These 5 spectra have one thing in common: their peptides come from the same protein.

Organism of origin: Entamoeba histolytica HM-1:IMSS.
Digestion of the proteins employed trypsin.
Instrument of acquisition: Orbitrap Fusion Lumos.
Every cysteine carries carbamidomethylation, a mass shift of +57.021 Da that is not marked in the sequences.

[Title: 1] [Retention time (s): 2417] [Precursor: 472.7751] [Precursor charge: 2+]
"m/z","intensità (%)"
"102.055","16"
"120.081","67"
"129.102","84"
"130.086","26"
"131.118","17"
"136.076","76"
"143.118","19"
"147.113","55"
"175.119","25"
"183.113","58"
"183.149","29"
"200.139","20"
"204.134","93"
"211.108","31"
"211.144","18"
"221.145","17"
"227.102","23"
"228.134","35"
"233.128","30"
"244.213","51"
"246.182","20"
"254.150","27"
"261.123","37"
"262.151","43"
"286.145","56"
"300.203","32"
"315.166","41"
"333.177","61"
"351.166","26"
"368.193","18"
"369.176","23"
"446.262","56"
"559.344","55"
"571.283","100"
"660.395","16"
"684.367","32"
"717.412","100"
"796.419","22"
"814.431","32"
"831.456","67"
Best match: LNGTLIEGK 99%
Peaks accounted for: y7 = 717.412; y2 = 204.134; y1-H2O = 129.102; y8 = 831.456; y3 = 333.177; y4 = 446.262; y1 = 147.113; y5 = 559.344; y3-H2O = 315.166; b2 = 228.134; y8-NH3 = 814.431; b2-NH3 = 211.108; y1-NH3 = 130.086; b4-NH3 = 369.176; a2 = 200.139; b4-H2O = 368.193; Imm-E = 102.055; y6 = 660.395

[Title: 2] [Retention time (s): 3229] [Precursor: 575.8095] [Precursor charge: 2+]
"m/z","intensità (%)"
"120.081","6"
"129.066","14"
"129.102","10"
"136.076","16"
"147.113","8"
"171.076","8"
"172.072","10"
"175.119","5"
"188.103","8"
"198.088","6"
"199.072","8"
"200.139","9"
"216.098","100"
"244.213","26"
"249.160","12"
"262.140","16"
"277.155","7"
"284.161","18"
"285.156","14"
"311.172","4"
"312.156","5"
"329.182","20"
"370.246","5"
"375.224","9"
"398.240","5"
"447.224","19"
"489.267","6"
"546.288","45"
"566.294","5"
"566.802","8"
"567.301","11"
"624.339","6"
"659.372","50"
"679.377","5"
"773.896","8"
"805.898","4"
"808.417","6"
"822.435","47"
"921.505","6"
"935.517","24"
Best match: TNLYIGNIDK 99%
Peaks accounted for: b2 = 216.098; y6 = 659.372; y7 = 822.435; y5 = 546.288; y8 = 935.517; b3 = 329.182; Imm-Y = 136.076; y2 = 262.140; int. IGN = 285.156; int. LY-CO = 249.160; parent-NH3++ = 567.301; y1-H2O = 129.102; int. GN = 172.072; y3 = 375.224; parent-H2O++ = 566.802; b2-NH3 = 199.072; y1 = 147.113; a2 = 188.103; int. LY = 277.155; b2-H2O = 198.088; y4 = 489.267; int. IGNI = 398.240; b3-NH3 = 312.156; b3-H2O = 311.172

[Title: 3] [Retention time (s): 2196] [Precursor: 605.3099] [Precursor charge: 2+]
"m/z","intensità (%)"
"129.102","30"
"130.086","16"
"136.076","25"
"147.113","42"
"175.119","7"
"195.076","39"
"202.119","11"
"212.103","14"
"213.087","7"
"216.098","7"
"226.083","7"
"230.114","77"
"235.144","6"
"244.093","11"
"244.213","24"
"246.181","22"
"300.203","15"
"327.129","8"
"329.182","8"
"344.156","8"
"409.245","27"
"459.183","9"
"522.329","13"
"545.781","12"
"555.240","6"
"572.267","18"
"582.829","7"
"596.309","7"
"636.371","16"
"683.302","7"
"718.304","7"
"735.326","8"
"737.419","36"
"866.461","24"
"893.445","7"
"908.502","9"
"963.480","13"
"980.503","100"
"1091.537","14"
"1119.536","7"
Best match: TQNETNLYVK 99%
Peaks accounted for: y8 = 980.503; b2 = 230.114; y1 = 147.113; y6 = 737.419; y1-H2O = 129.102; y3 = 409.245; Imm-Y = 136.076; y7 = 866.461; y2 = 246.181; y5 = 636.371; y1-NH3 = 130.086; b2-H2O = 212.103; y9-NH3 = 1091.537; y4 = 522.329; y8-NH3 = 963.480; y9-H2O++ = 545.781; a2 = 202.119; int. NE = 244.093; int. NETN = 459.183; b3-NH3 = 327.129; b3 = 344.156; int. TNL = 329.182; b2-NH3 = 213.087; int. TN = 216.098; parent-H2O++ = 596.309; int. NE-H2O = 226.083

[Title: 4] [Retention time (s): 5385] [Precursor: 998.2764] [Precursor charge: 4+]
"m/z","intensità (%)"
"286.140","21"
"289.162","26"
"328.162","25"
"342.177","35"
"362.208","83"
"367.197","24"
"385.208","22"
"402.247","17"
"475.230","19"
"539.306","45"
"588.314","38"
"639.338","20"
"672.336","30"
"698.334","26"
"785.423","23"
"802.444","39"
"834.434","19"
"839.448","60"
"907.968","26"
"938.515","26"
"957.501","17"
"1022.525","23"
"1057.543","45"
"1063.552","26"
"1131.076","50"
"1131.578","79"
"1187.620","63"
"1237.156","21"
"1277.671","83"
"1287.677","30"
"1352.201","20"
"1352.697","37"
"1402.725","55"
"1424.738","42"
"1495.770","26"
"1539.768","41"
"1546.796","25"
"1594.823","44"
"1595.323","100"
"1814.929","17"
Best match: TIFVNNLPTSVTETVLFAEVFKDFPNQVSNVHINR 99%
Peaks accounted for: y28++ isotope = 1595.323; y11 = 1277.671; b3 = 362.208; y19++ isotope = 1131.578; y20++ = 1187.620; y7 = 839.448; y24++ = 1402.725; y19++ = 1131.076; y18++ = 1057.543; y4 = 539.306; y28++ = 1594.823; y12 = 1424.738; y13 = 1539.768; b7 = 802.444; y23++ isotope = 1352.697; int. NNL = 342.177; b6-NH3 = 672.336; y26++ = 1495.770; y8 = 938.515; y28+++ = 1063.552; y15++ = 907.968; y2 = 289.162; int. VNN = 328.162; b7-NH3 = 785.423; int. PTSV = 385.208; y21++ = 1237.156; int. PTS = 286.140; y11++ = 639.338; y23++ = 1352.201; int. FVNN = 475.230; y14++ = 834.434; y3 = 402.247; y15 = 1814.929; y16++ = 957.501

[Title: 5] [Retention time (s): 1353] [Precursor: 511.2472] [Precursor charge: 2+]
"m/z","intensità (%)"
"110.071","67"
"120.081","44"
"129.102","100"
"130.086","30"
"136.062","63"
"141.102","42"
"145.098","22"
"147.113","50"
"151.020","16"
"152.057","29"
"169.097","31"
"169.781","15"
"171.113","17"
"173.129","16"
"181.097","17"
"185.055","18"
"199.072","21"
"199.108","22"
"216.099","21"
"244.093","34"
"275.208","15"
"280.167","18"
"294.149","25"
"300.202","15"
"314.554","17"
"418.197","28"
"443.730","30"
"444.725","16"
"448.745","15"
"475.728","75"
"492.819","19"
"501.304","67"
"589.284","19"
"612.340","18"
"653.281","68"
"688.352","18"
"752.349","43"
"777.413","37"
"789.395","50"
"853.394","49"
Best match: APTVTEEM[+15.9949]K 99%
Peaks accounted for: y1-H2O = 129.102; y8++ = 475.728; y5 = 653.281; y1 = 147.113; y7-CH4SO = 789.395; y7 = 853.394; y6 = 752.349; a2 = 141.102; b2 = 169.097; y8-CH4SO++ = 443.730; y1-NH3 = 130.086; y7-H2O++ = 418.197; y2 = 294.149; y5-CH4SO = 589.284; y6-CH4SO = 688.352

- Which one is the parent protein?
  Polyadenylate-binding protein, putative (EHI_198750, C4LWS1).

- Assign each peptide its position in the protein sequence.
  TIFVNNLPTSVTETVLFAEVFKDFPNQVSNVHINR (20-54), LNGTLIEGK (80-88), TQNETNLYVK (103-112), TNLYIGNIDK (193-202), APTVTEEMK (451-459).

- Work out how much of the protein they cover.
  The peptides cover 73 of the 524 residues, i.e. 14%.